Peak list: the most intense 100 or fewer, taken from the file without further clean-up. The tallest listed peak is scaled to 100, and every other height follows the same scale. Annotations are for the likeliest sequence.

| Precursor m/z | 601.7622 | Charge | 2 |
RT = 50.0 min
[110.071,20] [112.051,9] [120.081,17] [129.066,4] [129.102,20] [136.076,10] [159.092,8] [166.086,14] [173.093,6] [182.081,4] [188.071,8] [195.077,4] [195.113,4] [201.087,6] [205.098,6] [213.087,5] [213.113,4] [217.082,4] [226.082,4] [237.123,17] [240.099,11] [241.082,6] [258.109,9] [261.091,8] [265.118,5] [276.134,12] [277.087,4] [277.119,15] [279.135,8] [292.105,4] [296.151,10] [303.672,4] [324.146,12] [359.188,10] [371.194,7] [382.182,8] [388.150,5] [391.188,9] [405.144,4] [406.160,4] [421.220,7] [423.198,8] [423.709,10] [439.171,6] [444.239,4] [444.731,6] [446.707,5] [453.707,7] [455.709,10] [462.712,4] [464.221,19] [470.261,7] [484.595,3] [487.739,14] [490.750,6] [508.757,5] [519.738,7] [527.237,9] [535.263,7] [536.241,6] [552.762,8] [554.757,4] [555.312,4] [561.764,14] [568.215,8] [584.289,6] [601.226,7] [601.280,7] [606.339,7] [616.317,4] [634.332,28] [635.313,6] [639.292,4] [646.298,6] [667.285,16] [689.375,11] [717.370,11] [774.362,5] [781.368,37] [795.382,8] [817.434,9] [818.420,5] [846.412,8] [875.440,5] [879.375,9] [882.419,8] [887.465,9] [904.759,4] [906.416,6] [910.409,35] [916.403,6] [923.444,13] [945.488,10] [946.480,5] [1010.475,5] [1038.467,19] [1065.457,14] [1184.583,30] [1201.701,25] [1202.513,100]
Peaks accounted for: 110.07 -> imm(H) | 159.09 -> imm(W) | 261.09 -> y2-H2O | 296.15 -> a2 | 324.15 -> b2 | 439.17 -> b3 | 453.71 -> b7-H2O++ | 462.71 -> b7++ | 527.24 -> b8++ | 536.24 -> y4 | 568.22 -> b4 | 635.31 -> y5 | 639.29 -> a5 | 667.29 -> b5 | 795.38 -> b6 | 879.38 -> y7 | 906.42 -> b7-H2O | 1065.46 -> y8 | 1202.51 -> precursor
Suggested sequence: HWDEVKEEM
ID confidence: 0.99
Monoisotopic mass: 1201.5074 Da
Precursor mass error: +2.1 ppm
Explained intensity: 26%
Backbone bonds with an ion: 8 of 8
Source protein: MAP kinase-activated protein kinase 3 (MAPKAPK3, Q16644)
Protein positions: 327-335
Order not fixed by the main ion series: none
Probably co-isolated: TYRNVM[Oxidation]EQF [z=2] - 166.09 -> y1 | 265.12 -> b2 | 421.22 -> b3 | 535.26 -> b4 | 634.33 -> b5 | 781.37 -> b6 | 910.41 -> b7 | 1038.47 -> b8

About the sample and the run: The sample was obtained from Homo sapiens. Experimental condition: material: primary tumor tissue (sigmoid colon); clinical group: colon adenocarcinoma; extract: HLA class I peptides (W6/32 immunoprecipitation). There was no protease digestion in this experiment. Measured on Orbitrap Ascend.